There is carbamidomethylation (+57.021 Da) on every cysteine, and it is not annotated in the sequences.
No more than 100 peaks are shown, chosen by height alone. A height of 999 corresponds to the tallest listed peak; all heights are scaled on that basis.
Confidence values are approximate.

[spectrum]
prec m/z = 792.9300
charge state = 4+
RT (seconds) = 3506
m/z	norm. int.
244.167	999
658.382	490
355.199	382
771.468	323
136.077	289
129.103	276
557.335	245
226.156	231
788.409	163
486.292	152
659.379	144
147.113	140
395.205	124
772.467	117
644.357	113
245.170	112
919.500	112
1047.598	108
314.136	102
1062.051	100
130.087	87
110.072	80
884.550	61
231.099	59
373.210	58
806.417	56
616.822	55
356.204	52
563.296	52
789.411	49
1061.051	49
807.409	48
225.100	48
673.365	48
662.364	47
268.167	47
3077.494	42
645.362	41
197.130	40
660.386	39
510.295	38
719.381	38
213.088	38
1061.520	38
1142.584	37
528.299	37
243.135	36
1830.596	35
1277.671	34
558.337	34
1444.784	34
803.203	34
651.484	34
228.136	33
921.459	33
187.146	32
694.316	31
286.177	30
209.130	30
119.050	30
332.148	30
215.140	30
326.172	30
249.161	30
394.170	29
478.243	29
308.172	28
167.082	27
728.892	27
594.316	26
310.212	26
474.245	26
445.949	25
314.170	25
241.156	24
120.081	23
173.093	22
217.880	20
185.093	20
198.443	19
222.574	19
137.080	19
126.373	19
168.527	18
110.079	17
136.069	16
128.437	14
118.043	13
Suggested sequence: LGHSPAVGSITETLVQGDKTEYLLTALEPK with an M+1 precursor
Certainty: good
Mods: none; Chemical formula: C141H231N35O47; From protein: Leucine-rich repeat transmembrane protein FLRT1 (FLRT1, Q9NZU1); Organism: Homo sapiens; Neutral mass: 3167.691 Da (M+1 peak)
Fragment annotation:
* 110.072 = imm H
* 129.103 = y1-H2O
* 130.087 = y1-NH3
* 136.077 = imm Y
* 137.080 = imm Y isotope
* 147.113 = y1
* 167.082 = int. SP-H2O
* 173.093 = int. TA
* 185.093 = int. SP
* 187.146 = int. IT-CO
* 197.130 = int. IT-H2O
* 213.088 = int. TE-H2O
* 215.140 = int. IT
* 225.100 = int. HS
* 226.156 = y2-H2O
* 228.136 = int. VQ
* 231.099 = int. TE
* 243.135 = int. LE
* 244.167 = y2
* 245.170 = y2 isotope
* 268.167 = int. PAV
* 286.177 = int. LTA
* 308.172 = b3
* 314.136 = int. TET-H2O
* 314.170 = int. ALE
* 332.148 = int. TET
* 355.199 = y3-H2O
* 356.204 = y3-H2O isotope
* 373.210 = y3
* 395.205 = b4
* 474.245 = b5-H2O
* 486.292 = y4
* 557.335 = y5
* 558.337 = y5 isotope
* 563.296 = b6
* 616.822 = b13-H2O²⁺
* 644.357 = b7-H2O
* 645.362 = b7-H2O isotope
* 658.382 = y6
* 659.379 = y6 isotope
* 660.386 = y6 2nd isotope
* 662.364 = b7
* 673.365 = b14-H2O²⁺
* 719.381 = b8
* 771.468 = y7
* 772.467 = y7 isotope
* 806.417 = b9
* 884.550 = y8
* 919.500 = b10
* 1047.598 = y9
* 1061.051 = b21²⁺
* 1142.584 = b22²⁺
* 1444.784 = b15-H2O

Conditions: Organism(s): Homo sapiens. Protease for the digest: trypsin. Precursors were fragmented using HCD.